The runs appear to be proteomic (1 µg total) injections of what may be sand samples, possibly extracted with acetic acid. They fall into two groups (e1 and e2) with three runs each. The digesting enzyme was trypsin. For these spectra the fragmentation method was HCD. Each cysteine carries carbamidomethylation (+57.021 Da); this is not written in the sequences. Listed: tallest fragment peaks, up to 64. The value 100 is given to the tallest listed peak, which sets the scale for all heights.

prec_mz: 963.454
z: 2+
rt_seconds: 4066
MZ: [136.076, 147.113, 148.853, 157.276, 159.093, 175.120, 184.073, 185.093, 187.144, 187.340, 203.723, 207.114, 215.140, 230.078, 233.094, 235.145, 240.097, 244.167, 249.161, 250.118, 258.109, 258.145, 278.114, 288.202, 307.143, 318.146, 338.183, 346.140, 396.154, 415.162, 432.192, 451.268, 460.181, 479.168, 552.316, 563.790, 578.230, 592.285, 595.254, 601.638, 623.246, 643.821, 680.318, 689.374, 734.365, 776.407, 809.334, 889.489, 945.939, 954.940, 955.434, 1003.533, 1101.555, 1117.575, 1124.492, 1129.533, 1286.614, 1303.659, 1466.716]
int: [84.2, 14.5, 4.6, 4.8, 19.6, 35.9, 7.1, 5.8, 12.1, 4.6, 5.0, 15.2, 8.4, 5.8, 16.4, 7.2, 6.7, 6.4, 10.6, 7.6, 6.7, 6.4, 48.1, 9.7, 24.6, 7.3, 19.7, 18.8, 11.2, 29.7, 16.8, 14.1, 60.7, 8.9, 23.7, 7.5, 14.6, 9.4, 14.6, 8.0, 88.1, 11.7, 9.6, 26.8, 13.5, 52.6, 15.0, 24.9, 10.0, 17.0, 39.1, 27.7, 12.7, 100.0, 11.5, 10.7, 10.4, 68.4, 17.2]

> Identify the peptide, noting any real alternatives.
{"[-17.0265]-QAYNYWNNLSHTLYR": "firm, 99%"}

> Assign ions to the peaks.
immonium Y	136.076
immonium W	159.093
y1	175.120
internal TL-CO	187.144
internal TL	215.140
internal YN-CO	250.118
internal YN	278.114
a3	318.146
y2	338.183
b3	346.140
a4	432.192
y3	451.268
b4	460.181
y4	552.316
a5	595.254
b5	623.246
y10-NH3++	643.821
y5	689.374
y6	776.407
b6	809.334
y7	889.489
parent-NH3++	954.940
y8	1003.533
y9	1117.575
y10	1303.659
y11	1466.716

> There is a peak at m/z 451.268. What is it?
m/z 451.268, ion y3, the last 3 residues (LYR), charge 1+.

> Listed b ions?
b3, b4, b5 and b6.